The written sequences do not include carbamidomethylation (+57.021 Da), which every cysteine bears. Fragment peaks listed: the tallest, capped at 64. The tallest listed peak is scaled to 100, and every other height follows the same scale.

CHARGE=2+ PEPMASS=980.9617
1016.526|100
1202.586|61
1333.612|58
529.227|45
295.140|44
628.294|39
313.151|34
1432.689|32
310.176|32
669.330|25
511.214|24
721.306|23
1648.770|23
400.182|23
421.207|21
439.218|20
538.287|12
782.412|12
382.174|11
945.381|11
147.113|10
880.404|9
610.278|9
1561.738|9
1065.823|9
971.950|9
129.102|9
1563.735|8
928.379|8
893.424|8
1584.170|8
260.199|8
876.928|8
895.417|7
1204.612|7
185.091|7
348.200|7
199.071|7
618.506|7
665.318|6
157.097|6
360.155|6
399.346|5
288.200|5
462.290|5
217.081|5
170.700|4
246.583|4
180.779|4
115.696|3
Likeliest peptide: PSQSEVMGEPHLMVEYK 99%
Modified residues: none; Elemental formula: C85H133N21O28S2; Monoisotopic mass: 1959.9070 Da; Precursor mass error: +0.9 ppm; Bond coverage: 13 of 16; Observed mass: 1959.909 Da
Labelled peaks:
  129.10 y1-H2O
  147.11 y1
  157.10 a2
  185.09 b2
  199.07 internal SE-H2O
  217.08 internal SE
  295.14 b3-H2O
  310.18 y2
  313.15 b3
  348.20 internal PHL
  382.17 b4-H2O
  400.18 b4
  421.21 y3-H2O
  439.22 y3
  511.21 b5-H2O
  529.23 b5
  538.29 y4
  610.28 b6-H2O
  628.29 b6
  669.33 y5
  782.41 y6
  880.40 y15-NH3^2+
  928.38 b9-NH3
  971.95 precursor-H2O^2+
  1016.53 y8
  1202.59 y10
  1432.69 y12
  1561.74 y13
  1648.77 y14

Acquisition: This sample is of Homo sapiens origin. Fragment ions were generated by HCD.